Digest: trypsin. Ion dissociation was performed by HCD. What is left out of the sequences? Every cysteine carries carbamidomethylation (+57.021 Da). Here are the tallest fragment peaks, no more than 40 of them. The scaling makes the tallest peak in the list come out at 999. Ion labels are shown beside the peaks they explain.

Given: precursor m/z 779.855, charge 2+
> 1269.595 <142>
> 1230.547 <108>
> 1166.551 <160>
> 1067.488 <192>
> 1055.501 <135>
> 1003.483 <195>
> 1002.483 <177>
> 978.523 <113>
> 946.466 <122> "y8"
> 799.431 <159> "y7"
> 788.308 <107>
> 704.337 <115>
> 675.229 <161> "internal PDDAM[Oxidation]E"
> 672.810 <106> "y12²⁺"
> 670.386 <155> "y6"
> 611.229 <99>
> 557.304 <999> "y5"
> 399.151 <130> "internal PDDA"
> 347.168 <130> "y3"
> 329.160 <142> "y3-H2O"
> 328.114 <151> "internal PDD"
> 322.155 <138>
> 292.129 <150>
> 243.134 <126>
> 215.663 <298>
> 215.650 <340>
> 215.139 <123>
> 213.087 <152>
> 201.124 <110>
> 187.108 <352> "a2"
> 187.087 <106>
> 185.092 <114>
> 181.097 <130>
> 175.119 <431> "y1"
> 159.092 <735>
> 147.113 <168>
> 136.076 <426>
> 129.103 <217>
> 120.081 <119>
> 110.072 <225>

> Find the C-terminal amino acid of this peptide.
R, arginine.

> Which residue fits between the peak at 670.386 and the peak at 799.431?
Observed 129.045, residue mass 129.043, matched to glutamate (E).

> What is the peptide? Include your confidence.
DVPDDAM[Oxidation]EIPIGDR, confident, 99%

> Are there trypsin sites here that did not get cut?
No site was missed.

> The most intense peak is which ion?
Peak at m/z 557.304, assigned y5: the last 5 residues (PIGDR), charge 1+.

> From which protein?
Sushi domain-containing protein 1 (SUSD1, Q6UWL2, Homo sapiens), residues 661 to 674.